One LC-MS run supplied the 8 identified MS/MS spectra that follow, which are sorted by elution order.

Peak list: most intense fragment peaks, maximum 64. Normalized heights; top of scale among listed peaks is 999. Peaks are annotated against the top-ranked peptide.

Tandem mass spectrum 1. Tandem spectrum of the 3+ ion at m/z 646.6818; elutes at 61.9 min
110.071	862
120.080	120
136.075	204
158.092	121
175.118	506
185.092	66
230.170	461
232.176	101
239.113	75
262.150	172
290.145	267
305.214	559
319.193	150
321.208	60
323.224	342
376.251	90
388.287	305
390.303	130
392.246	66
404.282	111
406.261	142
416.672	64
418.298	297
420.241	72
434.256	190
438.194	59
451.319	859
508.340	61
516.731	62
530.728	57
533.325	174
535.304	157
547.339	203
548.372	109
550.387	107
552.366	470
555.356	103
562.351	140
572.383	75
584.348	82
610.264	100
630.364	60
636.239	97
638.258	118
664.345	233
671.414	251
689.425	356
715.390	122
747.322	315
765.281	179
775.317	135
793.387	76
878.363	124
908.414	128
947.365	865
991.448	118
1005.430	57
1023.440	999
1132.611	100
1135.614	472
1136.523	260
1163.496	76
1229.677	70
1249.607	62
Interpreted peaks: 451.319 -> y1+; 552.366 -> y2+; 689.425 -> y3+; 406.261 -> b1+; 535.304 -> b2+; 664.345 -> b3+; 793.387 -> b4+; 908.414 -> b5+; 1023.440 -> b6+; 1136.523 -> b7+; 1249.607 -> b8+; 671.414 -> y3-H2O+; 1005.430 -> b6-H2O+; 110.071 -> imm. H; 305.214 -> whole tag
Rank 1: [+304.2071]-TEEEDDLIHTK[+304.2071] - 99%
Modifications: a TMTpro tag on the N-terminus and a TMTpro tag on K11
Elemental formula: C71[13C]14H138N16[15N]4O30
Protein: Cytokine receptor-like factor 2 (Crlf2, A0A0R4J0F5)

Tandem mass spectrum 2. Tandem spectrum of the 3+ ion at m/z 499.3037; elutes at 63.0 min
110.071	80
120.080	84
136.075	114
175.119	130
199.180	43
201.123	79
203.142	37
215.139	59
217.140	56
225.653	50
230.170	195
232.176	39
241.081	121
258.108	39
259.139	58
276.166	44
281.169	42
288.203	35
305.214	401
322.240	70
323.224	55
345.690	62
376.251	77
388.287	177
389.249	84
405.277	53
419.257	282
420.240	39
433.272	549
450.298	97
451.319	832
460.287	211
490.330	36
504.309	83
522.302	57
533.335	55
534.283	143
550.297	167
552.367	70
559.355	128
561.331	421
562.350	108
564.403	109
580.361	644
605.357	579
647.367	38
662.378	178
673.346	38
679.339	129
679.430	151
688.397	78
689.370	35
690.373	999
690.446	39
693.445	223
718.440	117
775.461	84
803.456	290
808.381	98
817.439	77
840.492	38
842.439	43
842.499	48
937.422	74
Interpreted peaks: 451.319 -> y1+; 580.361 -> y2+; 693.445 -> y3+; 433.272 -> b1+; 561.331 -> b2+; 690.373 -> b3+; 803.456 -> b4+; 562.350 -> y2-H2O+; 673.346 -> b3-NH3+; 405.277 -> a1+; 533.335 -> a2+; 662.378 -> a3+; 775.461 -> a4+; 258.108 -> internal QE; 305.214 -> whole tag
Rank 1: [+304.2071]-QQELIEK[+304.2071] - 90%
Modifications: a TMTpro tag on the N-terminus and a TMTpro tag on K7
Elemental formula: C54[13C]14H116N12[15N]4O20

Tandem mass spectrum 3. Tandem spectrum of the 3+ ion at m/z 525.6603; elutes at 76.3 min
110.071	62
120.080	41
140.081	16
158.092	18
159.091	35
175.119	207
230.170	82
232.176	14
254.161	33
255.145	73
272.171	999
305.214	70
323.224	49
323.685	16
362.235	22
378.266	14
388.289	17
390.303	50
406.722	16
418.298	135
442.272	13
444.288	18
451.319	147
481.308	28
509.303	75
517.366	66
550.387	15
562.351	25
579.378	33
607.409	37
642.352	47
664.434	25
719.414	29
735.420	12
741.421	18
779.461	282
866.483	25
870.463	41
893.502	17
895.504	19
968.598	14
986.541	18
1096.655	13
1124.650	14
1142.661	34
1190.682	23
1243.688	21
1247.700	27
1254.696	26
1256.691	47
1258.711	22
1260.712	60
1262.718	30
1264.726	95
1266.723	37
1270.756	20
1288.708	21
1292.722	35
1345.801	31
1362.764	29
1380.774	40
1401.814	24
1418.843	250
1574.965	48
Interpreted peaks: 451.319 -> y1+; 579.378 -> y2+; 1124.650 -> b6+; 562.351 -> y2-NH3+; 719.414 -> b3-NH3+; 866.483 -> b4-NH3+; 1096.655 -> a6+; 1574.965 -> precursor+; 120.080 -> imm. F; 305.214 -> whole tag
Rank 1: [+304.2071]-RFQFLQK[+304.2071] - 90%
Modifications: a TMTpro tag on the N-terminus and a TMTpro tag on K7
Elemental formula: C62[13C]14H121N15[15N]4O16
Protein: pre-rRNA 2'-O-ribose RNA methyltransferase FTSJ3 (Ftsj3, Q9DBE9)

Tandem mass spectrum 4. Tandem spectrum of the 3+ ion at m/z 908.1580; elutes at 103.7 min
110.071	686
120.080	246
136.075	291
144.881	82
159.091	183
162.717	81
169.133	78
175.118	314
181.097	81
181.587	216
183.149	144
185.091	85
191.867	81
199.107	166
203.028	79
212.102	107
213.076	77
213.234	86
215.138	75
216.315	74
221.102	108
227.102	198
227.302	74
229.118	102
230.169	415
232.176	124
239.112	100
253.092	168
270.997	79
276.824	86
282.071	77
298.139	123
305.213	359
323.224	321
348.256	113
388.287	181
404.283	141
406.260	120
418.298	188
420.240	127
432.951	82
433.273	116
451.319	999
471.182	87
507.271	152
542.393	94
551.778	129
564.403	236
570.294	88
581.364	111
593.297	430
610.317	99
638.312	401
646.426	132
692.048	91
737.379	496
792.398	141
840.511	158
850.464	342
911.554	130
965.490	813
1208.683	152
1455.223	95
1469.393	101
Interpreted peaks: 451.319 -> y1+; 564.403 -> y2+; 840.511 -> y4+; 911.554 -> y5+; 1208.683 -> y8+; 420.240 -> b1+; 507.271 -> b2+; 638.312 -> b3+; 737.379 -> b4+; 850.464 -> b5+; 965.490 -> b6+; 551.778 -> b7++; 593.297 -> b8-H2O++; 610.317 -> a3+; 181.097 -> internal PT-H2O; 199.107 -> internal PT; 215.138 -> internal TL; 221.102 -> internal HT-H2O; 227.102 -> internal PE; 229.118 -> internal ID; 239.112 -> internal HT; 253.092 -> internal DH; 298.139 -> internal PEA; 110.071 -> imm. H; 120.080 -> imm. F; 305.213 -> whole tag
Rank 1: [+304.2071]-DSMVIDHTLPTPEAAEFLK[+304.2071] - 99%
Modifications: a TMTpro tag on the N-terminus and a TMTpro tag on K19
Elemental formula: C110[13C]14H198N24[15N]4O37S
Protein: Lysine-specific demethylase 4A (Kdm4a, Q8BW72)

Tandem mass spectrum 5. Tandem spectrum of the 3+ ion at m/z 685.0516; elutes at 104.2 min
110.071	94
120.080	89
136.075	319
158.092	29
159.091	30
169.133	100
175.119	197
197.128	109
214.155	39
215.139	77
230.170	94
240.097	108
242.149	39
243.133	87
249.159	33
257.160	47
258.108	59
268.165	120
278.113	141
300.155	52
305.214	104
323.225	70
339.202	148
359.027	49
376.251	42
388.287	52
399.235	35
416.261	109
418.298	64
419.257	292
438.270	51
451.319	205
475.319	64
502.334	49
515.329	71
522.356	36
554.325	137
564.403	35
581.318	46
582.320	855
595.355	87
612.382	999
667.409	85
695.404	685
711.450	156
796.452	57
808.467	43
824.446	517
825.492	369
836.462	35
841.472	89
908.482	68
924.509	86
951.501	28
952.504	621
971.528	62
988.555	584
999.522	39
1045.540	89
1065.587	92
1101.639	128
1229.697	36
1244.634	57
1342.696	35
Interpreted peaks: 175.119 -> y1+; 416.261 -> y4+; 515.329 -> y5+; 612.382 -> y6+; 711.450 -> y7+; 825.492 -> y8+; 988.555 -> y9+; 1101.639 -> y10+; 1229.697 -> y11+; 419.257 -> b1+; 582.320 -> b2+; 695.404 -> b3+; 824.446 -> b4+; 952.504 -> b5+; 1065.587 -> b6+; 1342.696 -> b8+; 158.092 -> y1-NH3+; 257.160 -> y2-NH3+; 399.235 -> y4-NH3+; 595.355 -> y6-NH3+; 808.467 -> y8-NH3+; 971.528 -> y9-NH3+; 554.325 -> a2+; 667.409 -> a3+; 796.452 -> a4+; 924.509 -> a5+; 169.133 -> internal VP-CO; 197.128 -> internal VP; 214.155 -> internal QI-CO; 215.139 -> internal LE-CO; 240.097 -> internal EQ-H2O; 242.149 -> internal QI; 243.133 -> internal LE; 258.108 -> internal EQ; 268.165 -> internal PVA; 278.113 -> internal YN; 339.202 -> internal PVAA; 438.270 -> internal PVAAV; 136.075 -> imm. Y; 305.214 -> whole tag
Rank 1: [+304.2071]-NYLEQIYNVPVAAVR - 99%
Modifications: a TMTpro tag on the N-terminus
Elemental formula: C88[13C]7H150N22[15N]2O26
Protein: Large ribosomal subunit protein uL23m (Mrpl23, O35972)

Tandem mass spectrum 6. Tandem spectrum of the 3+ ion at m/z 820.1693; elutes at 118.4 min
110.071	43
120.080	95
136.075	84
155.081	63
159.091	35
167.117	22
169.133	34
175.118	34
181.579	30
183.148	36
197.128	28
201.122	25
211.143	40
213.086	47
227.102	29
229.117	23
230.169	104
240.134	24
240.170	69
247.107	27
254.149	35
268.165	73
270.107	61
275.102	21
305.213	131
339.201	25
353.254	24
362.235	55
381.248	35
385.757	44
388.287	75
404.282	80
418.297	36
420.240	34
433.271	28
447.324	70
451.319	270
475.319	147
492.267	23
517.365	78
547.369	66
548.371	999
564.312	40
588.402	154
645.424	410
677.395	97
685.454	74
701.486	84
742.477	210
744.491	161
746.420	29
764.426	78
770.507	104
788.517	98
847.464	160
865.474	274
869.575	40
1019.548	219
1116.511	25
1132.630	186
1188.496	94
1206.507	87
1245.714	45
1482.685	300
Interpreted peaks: 451.319 -> y1+; 548.371 -> y2+; 744.491 -> y4+; 433.271 -> b1+; 564.312 -> b2+; 677.395 -> b3+; 764.426 -> b4+; 865.474 -> b5+; 1019.548 -> b7+; 1132.630 -> b8+; 1245.714 -> b9+; 746.420 -> b4-H2O+; 847.464 -> b5-H2O+; 155.081 -> internal PG; 169.133 -> internal PV-CO; 183.148 -> internal IP-CO; 197.128 -> internal PV; 201.122 -> internal LS; 211.143 -> internal IP; 268.165 -> internal PGI; 381.248 -> internal PGII; 305.213 -> whole tag
Rank 1: [+304.2071]-QMLSTPGIIVVGTIPVPK[+304.2071] - 95%
Modifications: a TMTpro tag on the N-terminus and a TMTpro tag on K18
Elemental formula: C101[13C]14H198N22[15N]4O29S
Protein: Cancer-related nucleoside-triphosphatase homolog (Ntpcr, Q9CQA9)

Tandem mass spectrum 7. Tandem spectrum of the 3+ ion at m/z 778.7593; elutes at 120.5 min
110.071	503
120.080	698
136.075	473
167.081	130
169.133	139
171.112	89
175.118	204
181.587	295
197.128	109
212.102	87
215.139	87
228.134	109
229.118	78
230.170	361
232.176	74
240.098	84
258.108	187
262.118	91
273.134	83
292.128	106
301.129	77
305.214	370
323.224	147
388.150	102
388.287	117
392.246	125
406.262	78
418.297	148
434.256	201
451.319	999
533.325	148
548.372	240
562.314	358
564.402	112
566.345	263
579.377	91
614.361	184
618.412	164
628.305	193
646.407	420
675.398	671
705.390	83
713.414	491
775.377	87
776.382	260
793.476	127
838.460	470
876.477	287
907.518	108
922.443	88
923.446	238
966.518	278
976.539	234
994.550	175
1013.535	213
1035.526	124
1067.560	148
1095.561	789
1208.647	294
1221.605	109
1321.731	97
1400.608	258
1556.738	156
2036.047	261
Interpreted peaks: 451.319 -> y1+; 566.345 -> y2+; 713.414 -> y3+; 876.477 -> y4+; 1013.535 -> y5+; 434.256 -> b1+; 562.314 -> b2+; 675.398 -> b3+; 838.460 -> b4+; 966.518 -> b5+; 1095.561 -> b6+; 1208.647 -> b7+; 1321.731 -> b8+; 406.262 -> a1+; 1067.560 -> a6+; 240.098 -> internal QE-H2O; 258.108 -> internal QE; 273.134 -> internal HY-CO; 292.128 -> internal YQ; 301.129 -> internal HY; 110.071 -> imm. H; 120.080 -> imm. F; 136.075 -> imm. Y; 305.214 -> whole tag
Rank 1: [+304.2071]-EQLYQEIIHYFDK[+304.2071] - 99%
Modifications: a TMTpro tag on the N-terminus and a TMTpro tag on K13
Elemental formula: C97[13C]14H166N20[15N]4O30
Protein: Dedicator of cytokinesis protein 1 (Dock1, Q8BUR4)

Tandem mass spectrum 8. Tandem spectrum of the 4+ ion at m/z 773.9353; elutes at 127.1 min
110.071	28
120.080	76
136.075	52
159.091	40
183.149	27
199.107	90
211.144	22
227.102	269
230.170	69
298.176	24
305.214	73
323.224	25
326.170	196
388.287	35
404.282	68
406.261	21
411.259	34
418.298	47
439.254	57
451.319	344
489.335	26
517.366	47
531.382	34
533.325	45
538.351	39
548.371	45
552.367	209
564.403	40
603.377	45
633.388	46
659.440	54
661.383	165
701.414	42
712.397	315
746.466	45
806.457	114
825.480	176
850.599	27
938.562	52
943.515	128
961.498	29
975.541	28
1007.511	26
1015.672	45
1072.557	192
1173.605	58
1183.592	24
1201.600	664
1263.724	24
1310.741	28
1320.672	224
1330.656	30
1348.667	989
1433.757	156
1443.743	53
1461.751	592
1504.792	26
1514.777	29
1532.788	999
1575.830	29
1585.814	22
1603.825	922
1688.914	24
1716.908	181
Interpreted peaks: 451.319 -> y1+; 552.367 -> y2+; 712.397 -> y3+; 825.480 -> y4+; 938.562 -> y5+; 1263.724 -> y8+; 406.261 -> b1+; 806.457 -> b5+; 943.515 -> b6+; 1072.557 -> b7+; 1201.600 -> b8+; 1348.667 -> b9+; 1461.751 -> b10+; 1532.788 -> b11+; 1603.825 -> b12+; 1716.908 -> b13+; 1183.592 -> b8-H2O+; 1330.656 -> b9-H2O+; 1443.743 -> b10-H2O+; 1514.777 -> b11-H2O+; 1585.814 -> b12-H2O+; 1173.605 -> a8+; 1320.672 -> a9+; 1433.757 -> a10+; 1504.792 -> a11+; 1575.830 -> a12+; 1688.914 -> a13+; 183.149 -> internal IP-CO; 199.107 -> internal PE-CO; 211.144 -> internal IP; 227.102 -> internal PE; 326.170 -> internal PEV; 439.254 -> internal IPEV; 110.071 -> imm. H; 120.080 -> imm. F; 305.214 -> whole tag
Rank 1: [+304.2071]-TLSAEHEEFIAALIPEVILC[+57.0215]TK[+304.2071] - 99%
Modifications: a TMTpro tag on the N-terminus, carbamidomethylation on C20 and a TMTpro tag on K22
Elemental formula: C128[13C]14H232N28[15N]4O41S
Protein: RRP12-like protein (Rrp12, Q6P5B0)

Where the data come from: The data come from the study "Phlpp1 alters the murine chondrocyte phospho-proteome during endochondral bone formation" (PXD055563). The sample analysed here came from Mus musculus. Recorded for this sample: material: chondrocytes; extract: total protein (unenriched); fraction: 11. The protein sample was treated with trypsin for digestion. MS instrument: Orbitrap Fusion Lumos.